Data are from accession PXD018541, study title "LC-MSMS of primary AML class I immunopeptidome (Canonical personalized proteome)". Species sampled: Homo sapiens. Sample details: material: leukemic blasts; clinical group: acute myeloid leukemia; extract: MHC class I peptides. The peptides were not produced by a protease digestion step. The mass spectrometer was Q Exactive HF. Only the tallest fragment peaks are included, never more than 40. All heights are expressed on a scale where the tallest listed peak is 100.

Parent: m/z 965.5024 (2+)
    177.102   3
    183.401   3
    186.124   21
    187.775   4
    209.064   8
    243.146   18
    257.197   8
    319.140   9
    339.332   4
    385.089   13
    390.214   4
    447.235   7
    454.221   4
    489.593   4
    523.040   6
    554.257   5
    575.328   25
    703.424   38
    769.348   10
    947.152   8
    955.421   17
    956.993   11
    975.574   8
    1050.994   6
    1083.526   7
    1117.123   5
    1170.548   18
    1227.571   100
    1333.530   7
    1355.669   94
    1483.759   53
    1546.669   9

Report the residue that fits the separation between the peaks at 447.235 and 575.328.
The residue mass of lysine (K) is 128.095, which matches the gap of 128.093.

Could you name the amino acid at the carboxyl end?
Tyrosine, written Y.

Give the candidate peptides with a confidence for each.
GFGGKKKGSKWNTRESY [99%]

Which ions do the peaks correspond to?
ion	m/z
a2	177.102
internal GK	186.124
internal GGK	243.146
internal KK	257.197
b4	319.140
internal FGGK	390.214
b5	447.235
y4	554.257
b6	575.328
b7	703.424
y6	769.348
y7	955.421
precursor-NH3²⁺	956.993
b10	975.574
y8	1083.526
y9	1170.548
y10	1227.571
y11	1355.669
y12	1483.759

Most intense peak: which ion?
The ion at m/z 1227.571 is y10, corresponding to the last 10 residues (GSKWNTRESY), charge 1+.

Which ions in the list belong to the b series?
b4, b5, b6, b7 and b10.